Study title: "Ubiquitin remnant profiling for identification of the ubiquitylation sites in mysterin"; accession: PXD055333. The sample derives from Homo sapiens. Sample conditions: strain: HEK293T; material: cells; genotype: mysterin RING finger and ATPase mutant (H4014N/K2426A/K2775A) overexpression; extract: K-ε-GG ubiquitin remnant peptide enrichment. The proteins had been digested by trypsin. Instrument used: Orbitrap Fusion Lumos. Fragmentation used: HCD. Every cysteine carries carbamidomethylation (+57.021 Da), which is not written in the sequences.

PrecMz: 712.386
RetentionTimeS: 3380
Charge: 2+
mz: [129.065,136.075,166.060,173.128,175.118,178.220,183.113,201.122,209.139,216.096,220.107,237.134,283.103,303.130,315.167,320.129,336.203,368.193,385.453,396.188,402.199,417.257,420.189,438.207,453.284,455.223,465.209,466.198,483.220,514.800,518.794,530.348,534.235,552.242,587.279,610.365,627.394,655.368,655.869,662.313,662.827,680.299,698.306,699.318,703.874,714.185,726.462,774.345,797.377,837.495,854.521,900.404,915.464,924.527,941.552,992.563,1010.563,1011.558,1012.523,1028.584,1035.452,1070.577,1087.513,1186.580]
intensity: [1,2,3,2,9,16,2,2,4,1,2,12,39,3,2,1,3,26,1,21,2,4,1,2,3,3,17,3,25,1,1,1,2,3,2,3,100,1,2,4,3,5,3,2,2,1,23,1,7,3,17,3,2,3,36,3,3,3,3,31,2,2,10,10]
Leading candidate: (-17.03)-QGNLSSQVPLK(+114.04)R (confidence 99%)
Chemical formula: C60H102N20O20
Theoretical neutral mass: 1422.7579 Da
Matched intensity: 79%
Cleavages seen: 8 of 11
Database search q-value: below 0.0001
Protein: DNA-dependent protein kinase catalytic subunit (PRKDC, P78527)
Residues: 3148-3159
Order taken from the database: Q1-N3, P9-L10
Annotation: 627.39 (y4), 283.10 (b3), 941.55 (y7), 1028.58 (y8), 368.19 (a4), 483.22 (b5), 726.46 (y5), 396.19 (b4), 465.21 (b5-H2O), 854.52 (y6), 175.12 (y1), 797.38 (b8), 680.30 (b7-H2O), 417.26 (y2), 552.24 (b6-H2O), 698.31 (b7), 837.50 (y6-NH3), 1011.56 (y8-NH3), 303.13 (internal-SSQ), 455.22 (a5), 610.37 (y4-NH3), 924.53 (y7-NH3), 466.20 (b5-NH3), 453.28 (internal-PLK(+114.04)), 315.17 (internal-NLS), 703.87 (p-NH3^2+), 173.13 (internal-LS-CO), 402.20 (internal-NLSS), 201.12 (internal-LS), 183.11 (internal-LS-H2O), 216.10 (internal-SQ), 514.80 (y8^2+)